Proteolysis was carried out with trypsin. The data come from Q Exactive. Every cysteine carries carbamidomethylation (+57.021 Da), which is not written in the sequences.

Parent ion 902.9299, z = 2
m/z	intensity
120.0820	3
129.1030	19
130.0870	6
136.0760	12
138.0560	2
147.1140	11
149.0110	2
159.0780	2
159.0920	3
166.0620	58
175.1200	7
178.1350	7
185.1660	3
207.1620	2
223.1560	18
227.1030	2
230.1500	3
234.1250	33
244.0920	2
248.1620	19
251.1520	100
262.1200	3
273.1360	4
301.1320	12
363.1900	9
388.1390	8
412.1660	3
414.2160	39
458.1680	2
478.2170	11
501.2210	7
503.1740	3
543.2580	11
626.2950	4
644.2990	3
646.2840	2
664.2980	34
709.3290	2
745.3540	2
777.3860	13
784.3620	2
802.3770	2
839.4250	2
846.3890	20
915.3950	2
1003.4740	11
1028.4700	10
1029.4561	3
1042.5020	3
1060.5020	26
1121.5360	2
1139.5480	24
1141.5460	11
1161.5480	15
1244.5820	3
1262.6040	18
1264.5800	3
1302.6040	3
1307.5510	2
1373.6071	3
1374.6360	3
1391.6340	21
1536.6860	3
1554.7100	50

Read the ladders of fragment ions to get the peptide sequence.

Precursor (2+) at m/z 902.9299: neutral mass 1803.845 Da.

y-ion ladder, read starting at the C-terminus, from H2O plus a proton (19.018):
y1 147.1140: +128.0962 = K
y2 248.1620: +101.0480 = T
y3 363.1900: +115.0280 = D
y4 478.2170: +115.0270 = D
y5 664.2980: +186.0810 = W
y6 777.3860: +113.0880 = L/I
y8 1003.4740: +226.0880 = a gap consistent with E + P
y9 1060.5020: +57.0280 = G
y10 1161.5480: +101.0460 = T
y11 1262.6040: +101.0560 = T
y12 1391.6340: +129.0300 = E
y13 1554.7100: +163.0760 = Y
From the last y ion to the intact peptide (MH+): 250.14 = a gap consistent with H + L/I

The b series is read from the N-terminus and starts from a proton (1.007):
b2 251.1520: +250.1447 = a gap consistent with H + L/I
b3 414.2160: +163.0640 = Y
b4 543.2580: +129.0420 = E
b5 644.2990: +101.0410 = T
b6 745.3540: +101.0550 = T
b7 802.3770: +57.0230 = G
b9 1028.4700: +226.0930 = a gap consistent with E + P
b10 1141.5460: +113.0760 = L/I

Putting the steps together: [250.1447]YETTG[226.0930]LWDDTK. This is not a full sequence. L is written for L/I.

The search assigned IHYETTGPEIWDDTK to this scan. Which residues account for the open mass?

Gap 250.1447 -> IH (250.143)
Gap 226.0930 -> PE (226.095)
Total: 1803.832 Da calculated, 1803.845 Da from the precursor.

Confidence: confident
Ion assignments: 147.1140 = y(1)+, 248.1620 = y(2)+, 363.1900 = y(3)+, 478.2170 = y(4)+, 664.2980 = y(5)+, 777.3860 = y(6)+, 1003.4740 = y(8)+, 1060.5020 = y(9)+, 1161.5480 = y(10)+, 1262.6040 = y(11)+, 1391.6340 = y(12)+, 1554.7100 = y(13)+, 846.3890 = y(14)++, 251.1520 = b(2)+, 414.2160 = b(3)+, 543.2580 = b(4)+, 644.2990 = b(5)+, 745.3540 = b(6)+, 802.3770 = b(7)+, 1028.4700 = b(9)+, 1141.5460 = b(10)+, 129.1030 = y(1)-H2O+, 130.0870 = y(1)-NH3+, 230.1500 = y(2)-H2O+, 646.2840 = y(5)-H2O+, 1042.5020 = y(9)-H2O+, 1244.5820 = y(11)-H2O+, 1374.6360 = y(12)-NH3+, 1536.6860 = y(13)-H2O+, 626.2950 = b(5)-H2O+, 784.3620 = b(7)-H2O+, 223.1560 = a(2)+, 159.0780 = internal TG, 227.1030 = internal PE, 273.1360 = internal HY-CO, 301.1320 = internal HY, 136.0760 = imm(Y), 159.0920 = imm(W)